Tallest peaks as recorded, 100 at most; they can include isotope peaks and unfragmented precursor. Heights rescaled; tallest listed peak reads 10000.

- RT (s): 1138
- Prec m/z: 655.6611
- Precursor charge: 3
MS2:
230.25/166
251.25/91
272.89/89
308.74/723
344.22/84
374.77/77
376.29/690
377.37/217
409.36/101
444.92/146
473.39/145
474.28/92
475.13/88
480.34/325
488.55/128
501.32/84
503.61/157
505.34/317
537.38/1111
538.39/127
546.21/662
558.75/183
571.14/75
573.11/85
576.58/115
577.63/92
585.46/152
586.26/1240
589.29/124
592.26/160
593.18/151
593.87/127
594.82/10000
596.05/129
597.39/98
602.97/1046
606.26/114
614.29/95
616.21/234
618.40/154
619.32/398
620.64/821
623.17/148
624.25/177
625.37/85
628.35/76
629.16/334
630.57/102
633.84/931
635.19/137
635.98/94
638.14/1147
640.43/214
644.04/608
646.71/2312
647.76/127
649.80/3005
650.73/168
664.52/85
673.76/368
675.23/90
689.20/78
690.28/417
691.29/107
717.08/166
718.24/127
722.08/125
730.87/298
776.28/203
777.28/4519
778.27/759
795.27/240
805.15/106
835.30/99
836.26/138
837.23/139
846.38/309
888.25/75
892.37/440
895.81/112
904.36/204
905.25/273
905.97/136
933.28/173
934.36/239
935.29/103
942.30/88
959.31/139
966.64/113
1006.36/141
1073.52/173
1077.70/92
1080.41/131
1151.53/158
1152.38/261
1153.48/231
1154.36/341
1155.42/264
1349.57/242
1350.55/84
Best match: [TMT6plex]-RDDNSAANN[Deamidated]SANEK[TMT6plex]
Estimated probability: 95%
Mods: a TMT 6/10/11-plex tag on the N-terminus, deamidation on N9 and a TMT 6/10/11-plex tag on K14 | Elemental formula: C72[13C]8H131N23[15N]2O32 | Calculated mass: 1963.9601 Da | Backbone bonds with an ion: 8 of 13 | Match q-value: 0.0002 | Source protein: Eukaryotic translation initiation factor 4 gamma 2 (Eif4g2, Q62448) | Protein positions: 58-71 | Measured neutral mass: 1963.961 Da | Stretches of unproven order: R1-D3, N4-A7
Peak assignments:
| m/z | ion |
|---|---|
| 308.74 | b3++ |
| 376.29 | y1 |
| 377.37 | y1 iso1 |
| 480.34 | b7++ |
| 505.34 | y2 |
| 537.38 | b8++ |
| 586.26 | b9-NH3++ or b9-H2O++ |
| 594.82 | b9++ |
| 616.21 | b3 |
| 619.32 | y3 |
| 638.14 | b10++ |
| 649.80 | prec-H2O+++ |
| 673.76 | b11++ |
| 690.28 | y4 |
| 691.29 | y4 iso1 |
| 730.87 | b12++ |
| 777.28 | y5 |
| 778.27 | y5 iso1 |
| 795.27 | b13++ |
| 892.37 | y6 |
| 1349.57 | y11 |
| 1350.55 | y11 iso1 |

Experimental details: Biological source: Mus musculus. Proteins were proteolysed with trypsin. Fragmentation method: CID. Expect fragment mass errors of up to 0.5 m/z.